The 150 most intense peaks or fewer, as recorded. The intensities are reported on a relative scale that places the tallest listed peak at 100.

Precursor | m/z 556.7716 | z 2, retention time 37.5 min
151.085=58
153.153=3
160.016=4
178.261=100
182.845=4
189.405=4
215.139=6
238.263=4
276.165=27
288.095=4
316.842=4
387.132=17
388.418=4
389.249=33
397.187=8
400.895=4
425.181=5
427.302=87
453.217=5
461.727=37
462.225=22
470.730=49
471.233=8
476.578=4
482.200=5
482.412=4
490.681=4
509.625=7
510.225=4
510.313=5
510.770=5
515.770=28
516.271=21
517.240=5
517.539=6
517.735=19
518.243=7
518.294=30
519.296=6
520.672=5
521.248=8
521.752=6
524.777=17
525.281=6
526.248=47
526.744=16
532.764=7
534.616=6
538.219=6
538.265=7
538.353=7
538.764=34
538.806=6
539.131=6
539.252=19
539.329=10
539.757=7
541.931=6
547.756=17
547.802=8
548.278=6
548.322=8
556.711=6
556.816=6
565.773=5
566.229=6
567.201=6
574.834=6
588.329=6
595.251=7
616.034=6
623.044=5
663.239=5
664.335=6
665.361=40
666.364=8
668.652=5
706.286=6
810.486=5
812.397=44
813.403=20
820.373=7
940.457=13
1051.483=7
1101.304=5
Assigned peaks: 276.165 (y2) | 389.249 (y3) | 461.727 (y7-18^2) | 462.225 (y7-18^2 iso1) | 470.730 (y7^2) | 471.233 (y7^2 iso1) | 518.294 (y4) | 519.296 (y4 iso1) | 521.248 (y8^2) | 521.752 (y8^2 iso1) | 524.777 (parent-64^2) | 525.281 (parent-64^2 iso1) | 595.251 (b5) | 665.361 (y5) | 666.364 (y5 iso1) | 706.286 (b6-18) | 812.397 (y6) | 813.403 (y6 iso1) | 940.457 (y7)
Likeliest peptide: ATQM[Oxidation]FELTR
Posterior probability: 99%
Other contenders: none close
Mods: oxidation on M4; Share of listed intensity explained: 34%; Bond coverage: 7 of 8; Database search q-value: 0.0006; Organism: Homo sapiens; Measured neutral mass: 1111.529 Da

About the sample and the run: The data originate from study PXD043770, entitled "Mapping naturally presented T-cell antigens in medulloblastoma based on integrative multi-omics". This sample is of Homo sapiens origin. Sample conditions: material: brain tumor tissue; clinical group: medulloblastoma; extract: HLA class I immunoprecipitation (W6/32). Data were acquired on peptides that had not been treated with a protease. Which instrument and fragmentation? Orbitrap Fusion Lumos and CID.